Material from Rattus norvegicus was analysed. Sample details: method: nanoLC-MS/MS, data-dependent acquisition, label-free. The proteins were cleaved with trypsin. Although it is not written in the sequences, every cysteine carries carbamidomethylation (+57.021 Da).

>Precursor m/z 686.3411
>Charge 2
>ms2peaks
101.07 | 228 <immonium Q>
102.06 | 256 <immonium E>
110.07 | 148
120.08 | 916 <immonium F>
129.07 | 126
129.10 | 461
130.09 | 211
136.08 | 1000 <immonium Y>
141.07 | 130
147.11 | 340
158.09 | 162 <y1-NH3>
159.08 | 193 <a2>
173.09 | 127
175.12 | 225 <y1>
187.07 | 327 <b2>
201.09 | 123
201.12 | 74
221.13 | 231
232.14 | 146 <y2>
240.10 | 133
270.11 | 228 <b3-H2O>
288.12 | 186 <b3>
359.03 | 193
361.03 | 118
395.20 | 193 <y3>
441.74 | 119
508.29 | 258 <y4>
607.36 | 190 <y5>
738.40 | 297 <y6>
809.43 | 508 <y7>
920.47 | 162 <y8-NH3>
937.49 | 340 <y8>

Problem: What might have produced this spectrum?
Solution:
* GETFQAMVLYGR	0.99

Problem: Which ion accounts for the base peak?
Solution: The peak at m/z 136.08 is the ion immonium Y, which here means the immonium ion of tyrosine.

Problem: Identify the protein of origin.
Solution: Lipocalin/cytosolic fatty-acid binding domain-containing protein (Mup5, A0A8I6AJN1), residues 158 to 169; the same sequence is also encoded elsewhere (other genes: 3).